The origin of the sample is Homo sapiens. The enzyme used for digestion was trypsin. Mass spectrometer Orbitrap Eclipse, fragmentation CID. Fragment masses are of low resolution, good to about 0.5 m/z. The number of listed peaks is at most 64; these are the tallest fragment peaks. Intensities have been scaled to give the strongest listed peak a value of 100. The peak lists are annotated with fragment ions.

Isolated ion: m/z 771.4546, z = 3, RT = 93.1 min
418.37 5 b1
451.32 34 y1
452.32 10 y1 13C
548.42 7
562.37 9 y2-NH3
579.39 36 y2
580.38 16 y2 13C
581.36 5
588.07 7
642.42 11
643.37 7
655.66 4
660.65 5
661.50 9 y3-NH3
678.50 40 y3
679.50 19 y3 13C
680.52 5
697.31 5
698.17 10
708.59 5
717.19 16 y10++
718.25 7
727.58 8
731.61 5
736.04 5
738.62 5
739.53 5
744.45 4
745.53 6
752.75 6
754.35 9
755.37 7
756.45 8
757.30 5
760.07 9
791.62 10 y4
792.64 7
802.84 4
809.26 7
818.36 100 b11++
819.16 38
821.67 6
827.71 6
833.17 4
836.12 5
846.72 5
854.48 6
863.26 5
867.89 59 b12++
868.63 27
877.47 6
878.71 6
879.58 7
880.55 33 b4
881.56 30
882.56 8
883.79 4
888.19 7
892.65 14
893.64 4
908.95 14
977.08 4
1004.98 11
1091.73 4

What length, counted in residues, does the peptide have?
The peptide has 14 residues.

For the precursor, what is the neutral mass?
Evaluating 3 × (m/z − 1.00728) gives 2311.342 Da.

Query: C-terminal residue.
Lysine (K)

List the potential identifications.
(tmtpro)-IYWLPLTDSQIVQK(tmtpro) (near certain)

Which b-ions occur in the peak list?
b1, b4, b11 and b12.

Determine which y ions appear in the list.
y1, y2, y3, y4 and y10.